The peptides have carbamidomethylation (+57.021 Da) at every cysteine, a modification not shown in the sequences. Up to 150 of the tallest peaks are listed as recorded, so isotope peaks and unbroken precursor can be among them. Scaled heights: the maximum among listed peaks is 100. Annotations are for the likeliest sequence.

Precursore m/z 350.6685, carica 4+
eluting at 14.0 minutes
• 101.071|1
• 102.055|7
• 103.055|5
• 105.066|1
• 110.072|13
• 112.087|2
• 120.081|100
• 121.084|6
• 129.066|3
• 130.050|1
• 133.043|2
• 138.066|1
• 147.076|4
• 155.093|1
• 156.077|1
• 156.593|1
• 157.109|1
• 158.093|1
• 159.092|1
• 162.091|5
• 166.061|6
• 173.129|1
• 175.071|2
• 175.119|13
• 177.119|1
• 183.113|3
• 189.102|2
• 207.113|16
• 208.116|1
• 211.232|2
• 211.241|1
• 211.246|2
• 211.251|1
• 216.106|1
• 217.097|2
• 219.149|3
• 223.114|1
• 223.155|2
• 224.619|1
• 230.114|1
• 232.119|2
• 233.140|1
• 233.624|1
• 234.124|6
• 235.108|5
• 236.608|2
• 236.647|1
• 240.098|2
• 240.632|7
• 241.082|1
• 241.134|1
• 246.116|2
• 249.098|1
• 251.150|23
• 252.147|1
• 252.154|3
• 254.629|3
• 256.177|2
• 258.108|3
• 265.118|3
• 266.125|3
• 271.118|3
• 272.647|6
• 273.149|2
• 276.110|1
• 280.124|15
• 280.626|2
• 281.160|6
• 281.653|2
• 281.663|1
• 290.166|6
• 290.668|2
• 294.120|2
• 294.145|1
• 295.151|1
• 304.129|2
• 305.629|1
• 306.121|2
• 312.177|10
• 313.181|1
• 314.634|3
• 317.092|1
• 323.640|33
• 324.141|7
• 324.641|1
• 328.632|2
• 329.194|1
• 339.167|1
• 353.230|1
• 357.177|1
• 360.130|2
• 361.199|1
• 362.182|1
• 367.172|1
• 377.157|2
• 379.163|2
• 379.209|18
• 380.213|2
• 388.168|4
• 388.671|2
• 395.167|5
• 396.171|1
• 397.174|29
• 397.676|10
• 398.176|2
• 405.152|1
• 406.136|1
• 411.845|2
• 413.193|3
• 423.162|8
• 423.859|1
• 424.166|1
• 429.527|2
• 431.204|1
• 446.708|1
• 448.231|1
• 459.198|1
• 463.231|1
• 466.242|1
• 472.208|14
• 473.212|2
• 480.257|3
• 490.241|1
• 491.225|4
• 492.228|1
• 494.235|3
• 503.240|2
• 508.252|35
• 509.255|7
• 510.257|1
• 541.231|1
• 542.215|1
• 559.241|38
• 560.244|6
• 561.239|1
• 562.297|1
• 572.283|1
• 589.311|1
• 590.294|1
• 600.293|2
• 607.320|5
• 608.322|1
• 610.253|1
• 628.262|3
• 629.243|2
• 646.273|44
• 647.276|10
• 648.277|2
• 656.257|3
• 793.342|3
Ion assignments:
y1	175.119
y2	312.177
y2^2+	156.593
y3	472.208
y3^2+	236.608
y4	559.241
y4^2+	280.124
y5	646.273
y5^2+	323.640
y6	793.342
y6^2+	397.174
y6^3+	265.118
y7^2+	446.708
y10^3+	429.527
b2	251.150
b3	379.209
b4	508.252
b4^2+	254.629
b5	607.320
y1-H2O	157.109
y1-NH3	158.093
y2-NH3	295.151
y4-H2O	541.231
y4-NH3	542.215
y4-H2O^2+	271.118
y5-H2O	628.262
y5-NH3	629.243
y5-H2O^2+	314.634
y6-H2O^2+	388.168
b2-H2O	233.140
b3-H2O	361.199
b3-NH3	362.182
b4-H2O	490.241
b4-NH3	491.225
b4-NH3^2+	246.116
b5-H2O	589.311
b5-NH3	590.294
a2	223.155
a4	480.257
internal-SS-CO	147.076
internal-SS	175.071
internal-FS-CO	207.113
internal-FS-H2O	217.097
internal-QE-CO	230.114
internal-FS	235.108
internal-QE-H2O	240.098
internal-QE	258.108
internal-HQ	266.125
internal-QEV-H2O	339.167
internal-QEV	357.177
internal-HQE-H2O	377.157
internal-HQE	395.167
internal-HQEV	494.235
immonium Q	101.071
immonium E	102.055
immonium H	110.072
immonium R-NH3	112.087
immonium F	120.081
immonium C(cam)	133.043
immonium F iso1	121.084
internal-FS-CO iso1	208.116
b2 iso1	252.154
y4^2+ iso1	280.626
y2 iso1	313.181
y5^2+ iso1	324.141
y5^2+ iso2	324.641
b3 iso1	380.213
y6-H2O^2+ iso1	388.671
internal-HQE iso1	396.171
y6^2+ iso1	397.676
y6^2+ iso2	398.176
y3 iso1	473.212
b4-NH3 iso1	492.228
b4 iso1	509.255
b4 iso2	510.257
y4 iso1	560.244
b5 iso1	608.322
y5 iso1	647.276
y5 iso2	648.277
Peptide: IHQEVFSSCHR
Match probability: 99%
Close rivals: none close
Chemical formula: C59H90N20O18S
Precursor neutral mass: 1398.645 Da
Residues the ladder does not order: none

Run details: Organism: Homo sapiens. Protease for the digest: trypsin. Precursor fragmentation: HCD.